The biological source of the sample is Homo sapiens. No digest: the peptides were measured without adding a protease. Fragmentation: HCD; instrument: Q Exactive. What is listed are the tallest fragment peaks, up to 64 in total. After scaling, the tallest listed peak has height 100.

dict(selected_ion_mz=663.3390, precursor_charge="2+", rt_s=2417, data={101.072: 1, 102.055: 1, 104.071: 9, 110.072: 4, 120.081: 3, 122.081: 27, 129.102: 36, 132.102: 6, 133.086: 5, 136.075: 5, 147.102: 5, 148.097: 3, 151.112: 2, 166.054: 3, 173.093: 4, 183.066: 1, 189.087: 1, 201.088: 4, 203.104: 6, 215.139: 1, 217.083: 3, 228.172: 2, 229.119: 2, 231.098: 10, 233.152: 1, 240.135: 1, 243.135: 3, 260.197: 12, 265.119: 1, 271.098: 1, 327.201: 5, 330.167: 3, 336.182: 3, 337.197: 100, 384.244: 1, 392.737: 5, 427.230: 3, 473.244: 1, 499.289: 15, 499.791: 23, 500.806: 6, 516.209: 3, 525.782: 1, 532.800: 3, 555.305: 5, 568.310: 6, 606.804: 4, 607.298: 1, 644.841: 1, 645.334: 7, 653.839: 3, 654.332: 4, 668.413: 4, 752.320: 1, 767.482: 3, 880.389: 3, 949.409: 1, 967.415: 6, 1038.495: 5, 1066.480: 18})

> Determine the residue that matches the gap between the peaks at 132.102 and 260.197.
Observed difference: 128.095. Matching residue: lysine (K). Residue mass: 128.095.

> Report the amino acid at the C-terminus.
Leucine or isoleucine (L/I)

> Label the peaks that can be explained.
  132.10 y(1) +L
  260.20 y(2) +K
  555.31 y(9)++
  217.08 b(2) +SE
  752.32 b(6)
  880.39 b(7) +Q
  967.42 b(8) +S
  1066.48 b(9) +V
  949.41 b(8)-H2O
  189.09 a(2)
  654.33 precursor-H2O++
  101.07 imm. Q
  102.06 imm. E
  136.08 imm. Y

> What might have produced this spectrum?
SEYRSEQSVKL
How sure: 0.99
Close rivals: none

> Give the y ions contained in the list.
y1, y2 and y9.